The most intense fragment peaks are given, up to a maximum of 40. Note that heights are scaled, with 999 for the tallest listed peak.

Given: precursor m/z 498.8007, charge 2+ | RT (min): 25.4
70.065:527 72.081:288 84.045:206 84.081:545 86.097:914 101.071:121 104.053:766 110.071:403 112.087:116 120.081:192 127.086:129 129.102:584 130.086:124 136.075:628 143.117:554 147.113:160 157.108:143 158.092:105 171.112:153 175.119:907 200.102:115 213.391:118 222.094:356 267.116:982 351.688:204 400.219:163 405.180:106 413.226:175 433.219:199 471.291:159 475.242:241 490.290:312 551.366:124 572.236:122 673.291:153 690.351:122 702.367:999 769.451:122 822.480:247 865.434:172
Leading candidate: RAPLLVGDR, fairly confident
Modified residues: none | Monoisotopic mass: 995.5876 Da | Precursor error: -0.8 ppm | Backbone bonds with an ion: 3 of 8 | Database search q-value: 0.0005 | Neutral mass: 995.587 Da
Peak identities: 70.07 P immonium, 72.08 V immonium, 86.10 L/I immonium, 112.09 R-NH3 immonium, 157.11 y(1)-H2O, 158.09 y(1)-NH3, 175.12 y(1), 490.29 precursor-NH3²⁺, 551.37 b(5), 769.45 y(7), 822.48 b(8)

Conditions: Organism: Maribacter sp. MAR_2009_72. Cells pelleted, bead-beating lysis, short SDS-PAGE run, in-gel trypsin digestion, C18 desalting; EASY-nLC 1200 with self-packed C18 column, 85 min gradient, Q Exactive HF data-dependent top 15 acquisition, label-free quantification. Experimental condition: strain: MAR_2009_72 (DSM 29384); material: cells; medium: HaHa_100V with 0.3 g/L casamino acids; treatment: galactose; dose: 2 g/L; time: harvest at OD600 0.25. The proteins were cleaved with trypsin. Acquisition details: instrument Q Exactive HF, fragmentation HCD.